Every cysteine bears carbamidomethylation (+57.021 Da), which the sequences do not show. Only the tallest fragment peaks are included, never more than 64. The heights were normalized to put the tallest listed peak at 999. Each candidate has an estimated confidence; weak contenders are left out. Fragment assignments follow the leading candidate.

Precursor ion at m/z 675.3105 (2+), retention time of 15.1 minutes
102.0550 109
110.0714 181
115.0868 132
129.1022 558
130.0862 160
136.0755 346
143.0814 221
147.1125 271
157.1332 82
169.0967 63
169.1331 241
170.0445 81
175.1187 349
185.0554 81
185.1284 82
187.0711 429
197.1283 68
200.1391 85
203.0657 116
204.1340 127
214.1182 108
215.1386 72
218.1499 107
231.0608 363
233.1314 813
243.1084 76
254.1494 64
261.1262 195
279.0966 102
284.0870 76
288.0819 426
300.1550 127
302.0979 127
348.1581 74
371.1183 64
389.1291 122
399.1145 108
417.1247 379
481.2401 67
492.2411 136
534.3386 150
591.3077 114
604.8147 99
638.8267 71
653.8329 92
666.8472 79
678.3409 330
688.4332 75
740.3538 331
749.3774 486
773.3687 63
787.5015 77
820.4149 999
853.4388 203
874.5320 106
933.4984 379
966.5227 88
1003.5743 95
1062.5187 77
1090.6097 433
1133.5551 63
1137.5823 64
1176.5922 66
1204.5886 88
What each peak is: y1 +R 175.1187; y4 +STE 492.2411; y5 +V 591.3077; y6 +S 678.3409; y7 +A 749.3774; y8 +A 820.4149; y9 +I 933.4984; b2 +DD 231.0608; b3 +G 288.0819; b4 +E 417.1247; b4-H2O 399.1145; a2 203.0657; a4 389.1291; internal-DGE-H2O 284.0870; internal-GEI 300.1550; internal-DGE 302.0979; E immonium 102.0550
Proposed peptide: DDGEIAASVSTER [almost certain]
Modified residues: none; Chemical formula: C53H88N16O25; Calculated mass: 1348.6107 Da; Error: -3.1 ppm; Share of listed intensity explained: 40%; Bond coverage: 9 of 12; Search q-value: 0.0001; Protein: Fructose-1,6-bisphosphate aldolase/phosphatase (fbp, A0A7J4MVX9); Location: 208-220; Protein's organism: Methanothermobacter thermautotrophicus; Order not fixed by the main ion series: S10-E12
Apparently also in the isolation window: M[+15.9949]ISESVVNSLKK (2+, m/z 675.87): y1 147.1125; b2 261.1262; b3 348.1581; y6 688.4332; y7 787.5015; y8 874.5320; y9 1003.5743; y10 1090.6097

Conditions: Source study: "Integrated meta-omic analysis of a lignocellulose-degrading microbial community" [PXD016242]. Digested with trypsin. Which instrument and fragmentation? Q Exactive and HCD.